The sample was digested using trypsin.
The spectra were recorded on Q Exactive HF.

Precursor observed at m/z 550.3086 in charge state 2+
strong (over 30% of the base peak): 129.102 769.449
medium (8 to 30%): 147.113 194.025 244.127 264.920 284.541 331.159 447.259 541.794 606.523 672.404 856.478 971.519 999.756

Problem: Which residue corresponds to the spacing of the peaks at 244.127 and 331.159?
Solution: The residue matching the gap of 87.032 is serine (S), residue mass 87.032.

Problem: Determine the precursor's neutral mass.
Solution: 1098.603 Da, from (m/z − 1.00728) × 2.

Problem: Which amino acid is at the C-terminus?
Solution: The residue is lysine (K).

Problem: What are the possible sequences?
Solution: KDSPPKNSVK [99%]

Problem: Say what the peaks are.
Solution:
129.102 → y1-H2O
147.113 → y1
244.127 → b2
331.159 → b3
447.259 → y4
541.794 → precursor-NH3(2+)
672.404 → y6
769.449 → y7
856.478 → y8
971.519 → y9

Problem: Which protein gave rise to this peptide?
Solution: MICOS complex subunit MIC26 (APOO, Q9BUR5), residues 27 to 36.

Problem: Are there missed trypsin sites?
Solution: After K1 and K6; 2 in total.

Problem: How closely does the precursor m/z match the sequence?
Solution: -0.6 ppm, based on a calculated m/z of 550.3089.